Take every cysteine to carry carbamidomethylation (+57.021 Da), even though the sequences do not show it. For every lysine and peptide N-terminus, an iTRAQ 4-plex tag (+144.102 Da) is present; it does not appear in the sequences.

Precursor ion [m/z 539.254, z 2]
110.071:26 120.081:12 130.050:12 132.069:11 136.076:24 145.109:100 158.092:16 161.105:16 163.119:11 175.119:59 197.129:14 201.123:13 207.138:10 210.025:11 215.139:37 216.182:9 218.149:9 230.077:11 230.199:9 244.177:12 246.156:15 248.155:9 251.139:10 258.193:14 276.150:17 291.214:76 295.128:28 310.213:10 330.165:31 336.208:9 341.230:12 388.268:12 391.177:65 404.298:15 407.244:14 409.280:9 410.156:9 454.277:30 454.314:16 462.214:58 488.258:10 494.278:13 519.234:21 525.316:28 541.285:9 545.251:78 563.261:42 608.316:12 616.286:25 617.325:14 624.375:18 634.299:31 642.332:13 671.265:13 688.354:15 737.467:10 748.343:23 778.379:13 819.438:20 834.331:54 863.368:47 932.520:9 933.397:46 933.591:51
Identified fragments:
y2 +VP 215.139
y3 +D 330.165
b1 +M 276.150
b2 +D 391.177
b3 +A 462.214
b4 +T 563.261
b5 +A 634.299
b6 +N 748.343
b7 +D 863.368
y2-18 197.129
b4-18 545.251
a1 248.155
tag ion 145.109
Matches:
1) MDATANDVP (99%)
PTMs: only the fixed ones
Molecular formula: C41[13C]3H72N11[15N]O17S
Calculated monoisotopic mass: 1076.4930 Da
Explained intensity: 37%
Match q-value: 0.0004
Precursor neutral mass: 1076.493 Da
Cleavage: one end was not made by the enzyme
Order taken from the database: V8-P9

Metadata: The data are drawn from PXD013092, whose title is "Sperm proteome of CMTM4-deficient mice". This sample is of Mus musculus origin. Sample details: material: sperm; itraq mix: Cmtm4 knockout and wild type. Proteins were proteolysed with trypsin. The instrument used was Q Exactive.